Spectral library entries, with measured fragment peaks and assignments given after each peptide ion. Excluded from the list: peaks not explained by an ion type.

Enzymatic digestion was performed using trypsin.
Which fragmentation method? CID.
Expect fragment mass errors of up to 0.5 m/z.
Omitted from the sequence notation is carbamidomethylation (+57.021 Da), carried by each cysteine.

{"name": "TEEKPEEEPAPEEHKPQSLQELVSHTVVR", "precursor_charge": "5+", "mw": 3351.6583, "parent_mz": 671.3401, "productMz": [486.72, 535.35, 570.75, 698.32, 738.50, 794.56, 797.53, 956.04, 972.29, 973.25, 1140.38], "height": [87, 98, 101, 41, 1000, 716, 61, 112, 135, 76, 108], "ion": ["b8(2+)", "b9(2+)", "b10(2+)", "y6", "y19(3+)", "y21(3+)", "y7", "y25(3+)", "b8", "b8 13C", "b10"]}
Reliability: fairly high, 95%